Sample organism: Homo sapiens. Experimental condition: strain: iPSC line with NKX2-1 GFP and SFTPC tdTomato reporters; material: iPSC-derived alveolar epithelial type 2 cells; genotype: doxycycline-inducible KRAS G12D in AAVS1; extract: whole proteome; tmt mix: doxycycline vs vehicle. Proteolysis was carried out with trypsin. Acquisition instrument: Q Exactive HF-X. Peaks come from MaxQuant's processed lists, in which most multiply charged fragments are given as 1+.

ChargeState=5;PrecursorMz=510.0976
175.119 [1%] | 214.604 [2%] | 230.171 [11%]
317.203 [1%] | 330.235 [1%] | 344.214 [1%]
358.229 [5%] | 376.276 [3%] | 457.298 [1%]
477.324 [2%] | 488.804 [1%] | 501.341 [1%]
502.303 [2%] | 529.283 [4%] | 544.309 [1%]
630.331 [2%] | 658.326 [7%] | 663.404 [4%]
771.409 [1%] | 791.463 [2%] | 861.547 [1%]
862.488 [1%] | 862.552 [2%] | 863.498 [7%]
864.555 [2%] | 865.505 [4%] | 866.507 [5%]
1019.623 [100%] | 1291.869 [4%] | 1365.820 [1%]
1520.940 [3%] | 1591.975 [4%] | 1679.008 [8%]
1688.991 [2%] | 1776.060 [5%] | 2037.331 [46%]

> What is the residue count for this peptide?
Its length is 17 residues.

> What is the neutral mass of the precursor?
The m/z less the proton mass (1.00728), all multiplied by 5, is 2545.452 Da.

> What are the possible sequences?
1. [TMT6plex]-SPDELPSAGGDGGK[TMT6plex]SK[TMT6plex]K[TMT6plex] | 99%

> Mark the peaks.
- intact tag, 230.171
- b(1), 317.203
- y(1), 376.276
- b(3), 529.283
- a(4), 630.331
- b(4), 658.326
- b(5), 771.409
- y(6), 1291.869
- y(9), 1520.940
- y(10), 1591.975
- y(11), 1679.008
- y(12), 1776.060